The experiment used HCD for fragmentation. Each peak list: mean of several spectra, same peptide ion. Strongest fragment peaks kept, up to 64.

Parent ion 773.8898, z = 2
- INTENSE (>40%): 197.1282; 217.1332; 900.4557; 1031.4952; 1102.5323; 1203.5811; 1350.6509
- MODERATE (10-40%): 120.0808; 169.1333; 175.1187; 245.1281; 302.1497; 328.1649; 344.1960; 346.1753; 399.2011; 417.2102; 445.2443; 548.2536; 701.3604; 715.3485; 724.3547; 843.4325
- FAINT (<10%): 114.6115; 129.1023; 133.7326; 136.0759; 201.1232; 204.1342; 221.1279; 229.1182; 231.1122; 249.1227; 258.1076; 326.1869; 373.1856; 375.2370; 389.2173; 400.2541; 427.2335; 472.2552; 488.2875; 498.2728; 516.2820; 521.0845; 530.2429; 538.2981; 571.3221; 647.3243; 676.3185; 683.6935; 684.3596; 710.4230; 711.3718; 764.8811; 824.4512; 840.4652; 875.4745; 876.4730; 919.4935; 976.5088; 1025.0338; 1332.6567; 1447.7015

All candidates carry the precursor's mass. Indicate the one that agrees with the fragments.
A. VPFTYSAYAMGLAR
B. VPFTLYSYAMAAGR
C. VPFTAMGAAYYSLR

C

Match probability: 0.99
Assigned peaks:
m/z 900.4557: y8
m/z 1031.4952: y9
m/z 1203.5811: y11
m/z 1102.5323: y10
m/z 1350.6509: y12
m/z 197.1282: b2
m/z 217.1332: PF-28 internal
m/z 169.1333: a2
m/z 245.1281: PF internal
m/z 120.0808: F immonium
m/z 346.1753: PFT internal
m/z 417.2102: PFTA internal
m/z 724.3547: y13^2+
m/z 843.4325: y7
m/z 328.1649: PFT-18 internal
m/z 715.3485: y13-18^2+
m/z 701.3604: y5
m/z 175.1187: y1
m/z 445.2443: b4
m/z 344.1960: b3
m/z 548.2536: PFTAM internal
m/z 538.2981: y4
m/z 516.2820: b5
m/z 427.2335: b4-18
m/z 1447.7015: y13
m/z 488.2875: a5
m/z 375.2370: y3
m/z 498.2728: b5-18
m/z 231.1122: FT-18 internal
m/z 249.1227: FT internal
m/z 326.1869: b3-18
m/z 221.1279: FT-28 internal
m/z 764.8811: precursor-18^2+
m/z 136.0759: Y immonium
m/z 647.3243: b6
m/z 201.1232: SL internal